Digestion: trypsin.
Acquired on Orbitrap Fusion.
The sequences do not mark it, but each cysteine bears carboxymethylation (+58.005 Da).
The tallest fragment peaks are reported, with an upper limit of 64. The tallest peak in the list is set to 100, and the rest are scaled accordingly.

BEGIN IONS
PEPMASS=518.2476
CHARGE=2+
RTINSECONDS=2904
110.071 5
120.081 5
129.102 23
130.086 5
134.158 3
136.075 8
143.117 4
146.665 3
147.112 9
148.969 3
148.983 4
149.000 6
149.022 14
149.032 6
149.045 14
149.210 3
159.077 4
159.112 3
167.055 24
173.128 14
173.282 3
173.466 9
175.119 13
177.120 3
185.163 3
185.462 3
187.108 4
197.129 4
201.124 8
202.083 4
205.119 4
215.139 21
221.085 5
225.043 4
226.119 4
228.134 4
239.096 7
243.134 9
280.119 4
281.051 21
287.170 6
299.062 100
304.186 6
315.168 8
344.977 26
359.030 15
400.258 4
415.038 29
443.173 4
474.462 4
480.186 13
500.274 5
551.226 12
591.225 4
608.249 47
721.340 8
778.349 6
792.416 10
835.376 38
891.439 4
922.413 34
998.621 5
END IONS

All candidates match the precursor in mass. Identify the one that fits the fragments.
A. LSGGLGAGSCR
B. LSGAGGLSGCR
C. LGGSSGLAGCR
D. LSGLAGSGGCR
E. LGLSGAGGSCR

A fits best. b and y ions matched in the spectrum: 10 for A, 6 for B, 5 for C, 5 for D and 4 for E.

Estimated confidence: 0.99
Peak annotations:
- a2, 173.128
- y1, 175.119
- b2, 201.124
- int SGG, 202.083
- int GGL, 228.134
- a4, 287.170
- b4, 315.168
- y4, 480.186
- y5, 551.226
- y6-NH3, 591.225
- y6, 608.249
- y7, 721.340
- y8, 778.349
- y9, 835.376
- y10, 922.413